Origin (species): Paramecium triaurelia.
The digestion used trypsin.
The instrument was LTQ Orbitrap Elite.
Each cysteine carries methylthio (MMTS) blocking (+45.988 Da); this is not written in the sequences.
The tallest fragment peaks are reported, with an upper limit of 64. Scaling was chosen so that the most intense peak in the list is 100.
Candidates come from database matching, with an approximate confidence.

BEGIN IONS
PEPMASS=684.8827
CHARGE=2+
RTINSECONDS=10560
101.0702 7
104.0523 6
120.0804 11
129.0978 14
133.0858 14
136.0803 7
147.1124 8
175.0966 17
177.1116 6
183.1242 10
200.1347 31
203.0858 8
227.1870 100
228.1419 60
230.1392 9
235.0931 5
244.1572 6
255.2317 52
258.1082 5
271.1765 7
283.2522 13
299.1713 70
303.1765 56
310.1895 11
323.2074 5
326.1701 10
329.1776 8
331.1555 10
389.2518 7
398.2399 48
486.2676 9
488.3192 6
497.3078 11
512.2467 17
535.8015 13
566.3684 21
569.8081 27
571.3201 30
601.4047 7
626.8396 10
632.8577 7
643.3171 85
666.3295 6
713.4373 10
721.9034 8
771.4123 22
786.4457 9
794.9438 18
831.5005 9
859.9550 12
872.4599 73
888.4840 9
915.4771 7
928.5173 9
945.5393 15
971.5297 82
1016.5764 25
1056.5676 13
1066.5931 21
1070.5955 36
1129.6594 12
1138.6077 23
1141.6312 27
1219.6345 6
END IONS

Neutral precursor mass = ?
Result 1367.751 Da; calc: (m/z − 1.00728) × 2.

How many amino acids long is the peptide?
It contains 13 residues.

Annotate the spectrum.
303.18 -> y(2), 643.32 -> y(6), 771.41 -> y(7), 872.46 -> y(8), 971.53 -> y(9), 486.27 -> y(9)^2, 1070.60 -> y(10), 535.80 -> y(10)^2, 1141.63 -> y(11), 571.32 -> y(11)^2, 299.17 -> b(3), 398.24 -> b(4), 497.31 -> b(5), 1066.59 -> b(11), 271.18 -> a(3), 101.07 -> imm Q

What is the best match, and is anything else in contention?
NLAVVTKPGADQR
Posterior probability: 0.99

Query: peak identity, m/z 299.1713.
For m/z 299.1713, the assignment is b(3): the first 3 residues (NLA), charge 1+.

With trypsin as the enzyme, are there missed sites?
No, none.

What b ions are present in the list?
b3, b4, b5 and b11.